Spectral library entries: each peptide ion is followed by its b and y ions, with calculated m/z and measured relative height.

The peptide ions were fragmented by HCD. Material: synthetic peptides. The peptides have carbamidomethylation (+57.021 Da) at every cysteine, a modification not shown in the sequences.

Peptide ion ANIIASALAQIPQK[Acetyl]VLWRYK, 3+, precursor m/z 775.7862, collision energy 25
186.087 | 22% (b2)
299.171 | 32% (b3)
412.255 | 10% (b4)
466.277 | 5% (y3)
483.293 | 8% (b5)
570.325 | 2% (b6)
630.367 | 5% (y9 2+)
750.938 | 2% (y11 2+)
786.456 | 15% (y12 2+)
842.998 | 26% (y13 2+)
878.517 | 37% (y14 2+)
922.033 | 79% (y15 2+)
957.552 | 100% (y16 2+)
1014.094 | 61% (y17 2+)
1070.636 | 12% (y18 2+)
1259.726 | 8% (y9)

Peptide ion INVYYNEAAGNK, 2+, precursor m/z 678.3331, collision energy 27
147.113 | 2% (y1)
228.134 | 100% (b2)
261.156 | 2% (y2)
318.177 | 9% (y3)
327.203 | 35% (b3)
389.214 | 11% (y4)
460.251 | 9% (y5)
490.266 | 3% (b4)
515.235 | 2% (y9 2+)
564.770 | 2% (y10 2+)
589.294 | 7% (y6)
621.791 | 2% (y11 2+)
653.329 | 1% (b5)
703.337 | 25% (y7)
866.400 | 61% (y8)
1029.464 | 77% (y9)
1128.532 | 43% (y10)
1242.575 | 11% (y11)

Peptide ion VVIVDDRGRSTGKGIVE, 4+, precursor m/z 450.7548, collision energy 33
148.060 | 59% (y1)
199.144 | 31% (b2)
247.129 | 44% (y2)
312.228 | 3% (b3)
387.223 | 5% (y11 3+)
425.565 | 21% (y12 3+)
461.928 | 2% (b13 3+)
463.908 | 4% (y13 3+)
496.930 | 15% (y14 3+)
502.280 | 2% (y10 2+)
518.630 | 5% (b15 3+)
534.625 | 100% (y15 3+)
545.329 | 1% (y5)
567.648 | 46% (y16 3+)
580.331 | 10% (y11 2+)
599.831 | 4% (b11 2+)
637.844 | 12% (y12 2+)
695.358 | 8% (y13 2+)
720.900 | 4% (b14 2+)
744.892 | 14% (y14 2+)
777.442 | 6% (b15 2+)
801.434 | 4% (y15 2+)

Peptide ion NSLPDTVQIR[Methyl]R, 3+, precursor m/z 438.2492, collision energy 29
175.119 | 5% (y1)
202.082 | 7% (b2)
315.166 | 4% (b3)
393.751 | 28% (y6 2+)
451.264 | 8% (y7 2+)
499.791 | 100% (y8 2+)
556.333 | 17% (y9 2+)
599.849 | 10% (y10 2+)

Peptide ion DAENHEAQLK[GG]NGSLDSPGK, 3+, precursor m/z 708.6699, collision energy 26
147.113 | 5% (y1)
187.071 | 5% (b2)
204.134 | 4% (y2)
301.187 | 28% (y3)
316.114 | 4% (b3)
388.219 | 29% (y4)
437.717 | 2% (y9 2+)
448.181 | 10% (b8 2+)
503.246 | 9% (y5)
504.723 | 8% (b9 2+)
558.786 | 23% (y10 2+)
567.216 | 6% (b5)
615.328 | 21% (y11 2+)
616.330 | 15% (y6)
625.792 | 39% (b10 2+)
679.357 | 5% (y12 2+)
682.813 | 18% (b11 2+)
711.324 | 5% (b12 2+)
714.876 | 4% (y13 2+)
754.840 | 5% (b13 2+)
760.384 | 57% (y8)
767.295 | 21% (b7)
779.397 | 6% (y14 2+)
847.926 | 8% (y15 2+)
868.895 | 14% (b15 2+)
874.427 | 100% (y9)
895.354 | 56% (b8)
904.948 | 8% (y16 2+)
912.411 | 12% (b16 2+)
960.938 | 4% (b17 2+)
969.469 | 9% (y17 2+)
1008.438 | 60% (b9)
1116.564 | 21% (y10)
1229.648 | 6% (y11)
1250.576 | 6% (b10)